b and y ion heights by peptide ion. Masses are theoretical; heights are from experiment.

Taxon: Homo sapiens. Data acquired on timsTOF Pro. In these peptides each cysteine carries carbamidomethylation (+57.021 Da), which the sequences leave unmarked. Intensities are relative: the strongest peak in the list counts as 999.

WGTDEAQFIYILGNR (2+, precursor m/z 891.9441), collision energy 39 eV
345.156|438 [b_3]
346.183|344 [y_3]
459.267|514 [y_4]
460.183|254 [b_4]
572.352|302 [y_5]
589.225|589 [b_5]
660.262|481 [b_6]
735.415|999 [y_6]
788.321|288 [b_7]
848.499|547 [y_7]
935.389|349 [b_8]
995.567|476 [y_8]
1048.473|174 [b_9]
1123.626|245 [y_9]
1194.663|434 [y_10]
1323.706|410 [y_11]
1438.733|52 [y_12]

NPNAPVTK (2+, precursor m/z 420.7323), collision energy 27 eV
326.146|712 [b_3]
347.229|999 [y_3]
397.183|801 [b_4]
444.282|900 [y_4]
515.319|594 [y_5]
629.362|781 [y_6]

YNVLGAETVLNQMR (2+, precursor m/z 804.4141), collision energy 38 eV
278.114|999 [b_2]
377.182|531 [b_3]
434.218|319 [y_3]
490.266|410 [b_4]
547.287|367 [b_5]
548.261|212 [y_4]
618.325|396 [b_6]
661.345|280 [y_5]
848.415|386 [b_8]
861.461|261 [y_7]
990.504|517 [y_8]
1061.541|261 [y_9]
1118.562|391 [y_10]
1174.610|294 [b_11]
1231.646|150 [y_11]

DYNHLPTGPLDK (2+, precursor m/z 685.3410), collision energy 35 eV
529.298|629 [y_5]
530.199|896 [b_4]
727.398|525 [y_7]
840.483|747 [y_8]
977.541|999 [y_9]
1108.542|681 [b_10]